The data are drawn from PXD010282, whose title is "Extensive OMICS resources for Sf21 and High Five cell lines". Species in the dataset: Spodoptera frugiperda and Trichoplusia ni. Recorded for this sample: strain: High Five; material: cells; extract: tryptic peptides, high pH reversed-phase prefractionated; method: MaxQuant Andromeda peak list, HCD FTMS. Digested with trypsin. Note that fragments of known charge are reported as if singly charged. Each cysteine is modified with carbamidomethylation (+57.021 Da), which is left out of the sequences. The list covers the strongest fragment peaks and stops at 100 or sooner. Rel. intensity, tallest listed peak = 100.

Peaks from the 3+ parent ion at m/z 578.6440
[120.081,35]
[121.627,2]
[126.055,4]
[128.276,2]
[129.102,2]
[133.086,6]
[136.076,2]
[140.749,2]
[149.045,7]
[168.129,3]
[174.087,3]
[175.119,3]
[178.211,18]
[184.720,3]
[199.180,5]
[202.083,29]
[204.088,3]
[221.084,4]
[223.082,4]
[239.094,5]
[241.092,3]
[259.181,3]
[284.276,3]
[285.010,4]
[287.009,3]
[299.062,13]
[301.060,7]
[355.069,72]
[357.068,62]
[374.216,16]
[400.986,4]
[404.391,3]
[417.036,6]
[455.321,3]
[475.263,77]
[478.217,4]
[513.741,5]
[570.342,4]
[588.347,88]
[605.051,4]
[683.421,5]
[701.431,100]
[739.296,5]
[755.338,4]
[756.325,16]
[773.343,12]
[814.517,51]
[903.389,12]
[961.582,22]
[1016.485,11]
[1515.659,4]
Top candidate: SNLGTDNAFLLLTQAR
Confidence: 99%
Mods: none; Calculated mass: 1732.9108 Da; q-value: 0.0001; Observed mass: 1732.910 Da
What each peak is: y6 at 701.431, y5 at 588.347, y4 at 475.263, y7 at 814.517, F immonium at 120.081, b2 at 202.083, y8 at 961.582, y3 at 374.216, b8 at 773.343, b9-NH3 at 903.389, y6-H2O at 683.421, y5-H2O at 570.342, b8-H2O at 755.338, a2 at 174.087, y1 at 175.119